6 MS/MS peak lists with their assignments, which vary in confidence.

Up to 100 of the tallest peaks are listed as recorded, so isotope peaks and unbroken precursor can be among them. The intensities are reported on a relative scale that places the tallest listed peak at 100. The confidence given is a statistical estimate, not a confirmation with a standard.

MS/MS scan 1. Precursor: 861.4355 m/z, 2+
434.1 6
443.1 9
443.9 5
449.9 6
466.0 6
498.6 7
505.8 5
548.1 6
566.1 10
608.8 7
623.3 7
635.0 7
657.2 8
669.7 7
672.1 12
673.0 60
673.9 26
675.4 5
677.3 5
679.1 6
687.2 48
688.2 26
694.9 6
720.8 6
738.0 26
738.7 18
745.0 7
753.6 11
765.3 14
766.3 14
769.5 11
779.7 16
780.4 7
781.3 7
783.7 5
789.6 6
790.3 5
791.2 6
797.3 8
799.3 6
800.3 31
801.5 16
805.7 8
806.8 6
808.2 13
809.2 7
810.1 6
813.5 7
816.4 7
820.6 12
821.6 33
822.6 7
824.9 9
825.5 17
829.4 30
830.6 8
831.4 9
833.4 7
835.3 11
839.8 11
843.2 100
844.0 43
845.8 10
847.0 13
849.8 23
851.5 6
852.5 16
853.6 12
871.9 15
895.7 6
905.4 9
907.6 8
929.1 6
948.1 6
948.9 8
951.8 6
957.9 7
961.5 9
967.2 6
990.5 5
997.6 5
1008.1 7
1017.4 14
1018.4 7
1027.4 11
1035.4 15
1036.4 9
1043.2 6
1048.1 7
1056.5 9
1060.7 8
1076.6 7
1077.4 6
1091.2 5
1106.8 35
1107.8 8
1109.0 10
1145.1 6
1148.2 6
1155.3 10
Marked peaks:
- 443.1: y4
- 548.1: b5-H2O
- 566.1: b5
- 677.3: b6-H2O
- 687.2: y6
- 688.2: y6 13C
- 791.2: b7-H2O
- 800.3: y7
- 852.5: precursor-H2O++
- 905.4: b8-NH3
- 1017.4: b9-H2O
- 1027.4: y9
- 1035.4: b9
- 1036.4: b9 13C
Likeliest peptide: FM(ox)ATVENILPM(ox)PQAK 90%

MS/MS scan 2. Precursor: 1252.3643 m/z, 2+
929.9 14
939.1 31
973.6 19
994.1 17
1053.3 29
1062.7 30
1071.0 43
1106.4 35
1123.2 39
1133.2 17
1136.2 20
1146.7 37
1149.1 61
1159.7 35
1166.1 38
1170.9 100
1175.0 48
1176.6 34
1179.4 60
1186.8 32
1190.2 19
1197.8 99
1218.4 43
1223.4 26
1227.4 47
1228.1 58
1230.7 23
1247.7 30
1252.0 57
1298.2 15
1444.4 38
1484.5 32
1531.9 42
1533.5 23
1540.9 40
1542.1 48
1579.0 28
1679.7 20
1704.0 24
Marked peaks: nothing assigned
Likeliest peptide: unknown

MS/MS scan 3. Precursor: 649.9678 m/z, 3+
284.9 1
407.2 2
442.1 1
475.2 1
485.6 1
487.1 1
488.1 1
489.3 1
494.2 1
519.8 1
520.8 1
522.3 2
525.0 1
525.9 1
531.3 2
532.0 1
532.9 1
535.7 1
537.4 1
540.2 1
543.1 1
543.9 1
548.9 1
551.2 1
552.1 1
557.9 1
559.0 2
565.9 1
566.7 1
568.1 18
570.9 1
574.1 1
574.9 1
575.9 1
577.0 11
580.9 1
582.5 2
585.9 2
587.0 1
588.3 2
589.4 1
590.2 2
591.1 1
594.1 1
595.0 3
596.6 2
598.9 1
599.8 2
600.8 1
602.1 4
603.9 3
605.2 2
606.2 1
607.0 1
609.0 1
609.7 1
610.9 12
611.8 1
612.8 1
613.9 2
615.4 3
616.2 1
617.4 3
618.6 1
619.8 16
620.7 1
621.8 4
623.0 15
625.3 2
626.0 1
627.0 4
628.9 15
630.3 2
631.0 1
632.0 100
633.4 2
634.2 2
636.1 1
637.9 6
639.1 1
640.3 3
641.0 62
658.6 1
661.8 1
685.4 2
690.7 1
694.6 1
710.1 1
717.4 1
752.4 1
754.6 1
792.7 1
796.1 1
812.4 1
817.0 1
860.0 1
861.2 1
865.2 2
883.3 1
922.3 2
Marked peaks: nothing assigned
Likeliest peptide: no confident match

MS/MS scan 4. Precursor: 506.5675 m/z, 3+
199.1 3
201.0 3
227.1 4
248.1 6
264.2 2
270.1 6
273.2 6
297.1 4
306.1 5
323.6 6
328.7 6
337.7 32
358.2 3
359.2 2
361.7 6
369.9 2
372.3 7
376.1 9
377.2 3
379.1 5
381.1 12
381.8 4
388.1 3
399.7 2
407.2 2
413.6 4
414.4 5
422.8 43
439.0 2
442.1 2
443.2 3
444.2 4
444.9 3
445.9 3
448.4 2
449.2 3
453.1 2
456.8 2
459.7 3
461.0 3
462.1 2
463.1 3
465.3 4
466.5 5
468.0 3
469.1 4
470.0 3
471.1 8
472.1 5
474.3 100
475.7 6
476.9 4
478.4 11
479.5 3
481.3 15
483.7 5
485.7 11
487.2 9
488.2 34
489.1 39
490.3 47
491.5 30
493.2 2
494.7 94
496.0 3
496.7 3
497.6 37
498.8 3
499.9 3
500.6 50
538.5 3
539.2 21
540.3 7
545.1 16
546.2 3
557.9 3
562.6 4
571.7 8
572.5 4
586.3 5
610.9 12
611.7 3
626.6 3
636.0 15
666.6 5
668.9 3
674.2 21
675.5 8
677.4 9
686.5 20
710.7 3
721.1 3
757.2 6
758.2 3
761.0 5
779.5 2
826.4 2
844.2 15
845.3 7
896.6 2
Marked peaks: nothing assigned
Likeliest peptide: not identified

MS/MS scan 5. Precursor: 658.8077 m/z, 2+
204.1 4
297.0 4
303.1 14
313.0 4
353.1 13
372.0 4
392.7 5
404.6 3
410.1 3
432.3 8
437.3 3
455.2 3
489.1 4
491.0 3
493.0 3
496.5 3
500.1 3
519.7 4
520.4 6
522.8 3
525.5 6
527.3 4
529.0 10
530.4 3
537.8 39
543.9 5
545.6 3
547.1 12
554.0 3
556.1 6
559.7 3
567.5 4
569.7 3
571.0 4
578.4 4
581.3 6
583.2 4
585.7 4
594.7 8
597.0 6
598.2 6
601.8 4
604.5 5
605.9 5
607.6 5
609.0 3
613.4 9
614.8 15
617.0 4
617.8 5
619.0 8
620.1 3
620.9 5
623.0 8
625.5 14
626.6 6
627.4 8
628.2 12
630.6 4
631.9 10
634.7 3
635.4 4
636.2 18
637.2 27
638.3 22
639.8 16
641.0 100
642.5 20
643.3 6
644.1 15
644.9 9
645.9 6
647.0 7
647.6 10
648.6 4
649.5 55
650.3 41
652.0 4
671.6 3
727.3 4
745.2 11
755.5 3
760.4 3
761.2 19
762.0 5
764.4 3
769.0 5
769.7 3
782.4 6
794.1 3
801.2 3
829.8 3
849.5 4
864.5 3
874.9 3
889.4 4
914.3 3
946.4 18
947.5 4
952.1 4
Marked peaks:
- 303.1: y2
- 353.1: b3-H2O
- 410.1: b4-H2O
- 432.3: y3
- 537.8: y9++
- 547.1: y4
- 556.1: b5
- 637.2: b6-H2O
- 649.5: precursor-H2O++
- 761.2: y6
- 889.4: y7
- 946.4: y8
- 947.5: y8 13C
Likeliest peptide: ELQGQVDDEQR 90%

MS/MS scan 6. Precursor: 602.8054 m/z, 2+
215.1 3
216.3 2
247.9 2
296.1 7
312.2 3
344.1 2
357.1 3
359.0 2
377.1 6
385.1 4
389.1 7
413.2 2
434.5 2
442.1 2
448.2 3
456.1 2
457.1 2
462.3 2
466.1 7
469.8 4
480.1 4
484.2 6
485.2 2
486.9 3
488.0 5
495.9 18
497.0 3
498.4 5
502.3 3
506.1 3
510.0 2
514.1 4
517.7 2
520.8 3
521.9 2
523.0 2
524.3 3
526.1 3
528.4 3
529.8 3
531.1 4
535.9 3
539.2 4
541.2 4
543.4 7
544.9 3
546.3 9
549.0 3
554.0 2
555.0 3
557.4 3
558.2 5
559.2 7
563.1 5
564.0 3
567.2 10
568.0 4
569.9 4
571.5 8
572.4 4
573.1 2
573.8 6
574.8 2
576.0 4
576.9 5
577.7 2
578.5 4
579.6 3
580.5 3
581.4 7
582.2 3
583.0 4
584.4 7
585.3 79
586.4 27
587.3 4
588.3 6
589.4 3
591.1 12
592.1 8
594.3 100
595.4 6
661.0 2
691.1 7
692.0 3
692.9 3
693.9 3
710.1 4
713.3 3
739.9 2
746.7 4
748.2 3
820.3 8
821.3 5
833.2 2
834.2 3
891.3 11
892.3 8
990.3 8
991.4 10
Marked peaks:
- 215.1: b2
- 247.9: y2
- 296.1: b3-H2O
- 357.1: a4
- 377.1: y3
- 385.1: b4
- 448.2: y4
- 495.9: y9++ or b5-H2O
- 514.1: b5
- 546.3: y10++
- 820.3: y7
- 821.3: y7 13C
- 891.3: y8
- 892.3: y8 13C
Likeliest peptide: LTVAENEAETK 95%

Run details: The study's record names Caenorhabditis elegans and Homo sapiens. Conditions of this sample: material: whole worms; extract: anti-HA immunoprecipitate; method: Orbitrap Fusion, CID ion trap. Peptides were generated by digestion with trypsin. The fragments were produced by CID. The fragment scans are low resolution (about ±0.5 m/z).